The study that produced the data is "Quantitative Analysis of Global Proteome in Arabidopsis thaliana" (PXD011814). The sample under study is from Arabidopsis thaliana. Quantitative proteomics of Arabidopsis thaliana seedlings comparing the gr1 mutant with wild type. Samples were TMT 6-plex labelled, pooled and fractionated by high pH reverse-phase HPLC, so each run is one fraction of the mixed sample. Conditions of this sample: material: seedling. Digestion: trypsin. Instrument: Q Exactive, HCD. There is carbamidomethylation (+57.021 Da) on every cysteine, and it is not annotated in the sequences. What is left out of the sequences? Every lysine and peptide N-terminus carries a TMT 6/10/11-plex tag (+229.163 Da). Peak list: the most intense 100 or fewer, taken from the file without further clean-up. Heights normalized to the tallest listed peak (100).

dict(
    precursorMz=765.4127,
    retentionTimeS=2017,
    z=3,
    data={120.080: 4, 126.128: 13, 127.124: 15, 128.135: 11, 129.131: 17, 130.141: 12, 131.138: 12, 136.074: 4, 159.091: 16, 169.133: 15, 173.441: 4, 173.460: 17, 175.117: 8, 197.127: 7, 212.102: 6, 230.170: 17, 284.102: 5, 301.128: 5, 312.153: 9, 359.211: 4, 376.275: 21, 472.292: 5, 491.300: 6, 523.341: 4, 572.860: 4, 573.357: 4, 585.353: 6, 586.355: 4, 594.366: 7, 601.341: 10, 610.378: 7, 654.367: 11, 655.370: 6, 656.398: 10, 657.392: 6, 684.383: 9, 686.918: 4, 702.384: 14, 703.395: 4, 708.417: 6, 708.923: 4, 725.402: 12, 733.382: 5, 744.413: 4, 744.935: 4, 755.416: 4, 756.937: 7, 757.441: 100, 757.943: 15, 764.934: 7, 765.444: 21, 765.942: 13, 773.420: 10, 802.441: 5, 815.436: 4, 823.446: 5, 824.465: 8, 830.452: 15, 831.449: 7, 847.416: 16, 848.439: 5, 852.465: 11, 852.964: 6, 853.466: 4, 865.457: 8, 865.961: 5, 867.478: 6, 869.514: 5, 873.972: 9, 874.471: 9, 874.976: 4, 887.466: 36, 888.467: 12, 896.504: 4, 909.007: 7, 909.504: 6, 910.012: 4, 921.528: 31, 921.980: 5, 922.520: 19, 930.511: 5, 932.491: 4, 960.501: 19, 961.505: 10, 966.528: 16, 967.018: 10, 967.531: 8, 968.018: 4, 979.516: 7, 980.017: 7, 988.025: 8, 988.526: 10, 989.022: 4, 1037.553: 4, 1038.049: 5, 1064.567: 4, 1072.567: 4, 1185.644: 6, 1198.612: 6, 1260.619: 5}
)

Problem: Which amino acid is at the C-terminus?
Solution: Lysine [K].

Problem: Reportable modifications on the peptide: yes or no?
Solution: Reportable modification: yes; oxidation on M1 and deamidation on N3.

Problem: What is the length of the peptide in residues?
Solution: It contains 16 residues.

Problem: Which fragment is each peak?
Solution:
126.128  reporter
127.124  reporter
128.135  reporter
129.131  reporter
130.141  reporter
131.138  reporter
136.074  immonium Y
159.091  immonium W
230.170  cleaved tag
376.275  y1
491.300  y2
654.367  y3
655.370  y3 isotope
725.402  y4
733.382  b5
824.465  y5
847.416  b6
896.504  b7-CH4SO
921.528  y6
960.501  b7
961.505  b7 isotope
1260.619  b9

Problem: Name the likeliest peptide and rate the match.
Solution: M(+15.99)LN(+0.98)GANIWNLPVAYDK
Confidence: very likely

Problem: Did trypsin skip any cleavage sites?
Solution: None.

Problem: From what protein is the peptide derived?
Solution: Chlorophyllide a oxygenase, chloroplastic (CAO, Q9MBA1), residues 498 to 513 (not unique: other genes encoding it, 1).